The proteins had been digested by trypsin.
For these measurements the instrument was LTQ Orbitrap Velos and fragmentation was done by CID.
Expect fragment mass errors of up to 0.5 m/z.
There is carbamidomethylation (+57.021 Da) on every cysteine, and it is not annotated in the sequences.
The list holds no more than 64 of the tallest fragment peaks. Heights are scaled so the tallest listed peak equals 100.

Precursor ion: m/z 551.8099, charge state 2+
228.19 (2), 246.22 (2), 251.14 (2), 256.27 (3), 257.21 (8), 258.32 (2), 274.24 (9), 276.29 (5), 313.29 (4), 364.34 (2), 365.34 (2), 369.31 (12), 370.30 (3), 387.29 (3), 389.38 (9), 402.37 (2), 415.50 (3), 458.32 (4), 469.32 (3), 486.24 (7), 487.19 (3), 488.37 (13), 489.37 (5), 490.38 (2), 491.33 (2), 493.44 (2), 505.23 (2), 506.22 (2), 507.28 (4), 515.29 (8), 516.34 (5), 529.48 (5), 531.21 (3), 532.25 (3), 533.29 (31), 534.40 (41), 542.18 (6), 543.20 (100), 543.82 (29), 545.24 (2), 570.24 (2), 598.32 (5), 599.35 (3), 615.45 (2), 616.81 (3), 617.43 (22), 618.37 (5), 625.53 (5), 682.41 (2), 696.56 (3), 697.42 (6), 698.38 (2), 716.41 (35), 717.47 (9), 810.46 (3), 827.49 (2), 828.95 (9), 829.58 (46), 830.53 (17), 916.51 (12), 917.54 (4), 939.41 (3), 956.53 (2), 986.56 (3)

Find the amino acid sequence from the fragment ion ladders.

For the precursor at m/z 551.8099 in charge state 2+, the neutral mass is 1101.605 Da.

y series from the C-terminal end, starting value H2O + H+ (19.018):
y2 276.29: +257.27 = a gap consistent with A + W, or C(+57.02) + P, or E + K/Q, or R + T
y3 389.38: +113.09 = L/I
y4 488.37: +98.99 = V
y5 617.43: +129.06 = E
y6 716.41: +98.98 = V
y7 829.58: +113.17 = L/I
y8 916.51: +86.93 = S
Last y ion to MH+: 186.10 = W

b ladder from the N-terminus, baseline proton = 1.007:
b2 274.24: +273.23 = a gap consistent with C(+57.02) + L/I, or S + W
b3 387.29: +113.05 = L/I
b4 486.24: +98.95 = V
b5 615.45: +129.21 = E
b7 827.49: +212.04 = a gap consistent with D + P, or L/I + V
b8 956.53: +129.04 = E
Going from the last b ion to the whole peptide (MH+ minus water): 128.07 = K/Q

With a calculated mass of 1101.607 Da, WSLVEVLEK is the matched peptide. The ladders do not distinguish L from I or K from Q.

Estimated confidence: 0.99
Assigned peaks: a2 246.22, b2-H2O 256.27, b2 274.24, y2 276.29, b3-H2O 369.31, b3-H2O M+1 370.30, b3 387.29, y3 389.38, b4 486.24, b4 M+1 487.19, y4 488.37, y4 M+1 489.37, precursor-H2O++ 543.20, b5 615.45, y5 617.43, y5 M+1 618.37, b6-H2O 696.56, y6 716.41, y6 M+1 717.47, b7 827.49, y7 829.58, y7 M+1 830.53, y8 916.51, y8 M+1 917.54, b8 956.53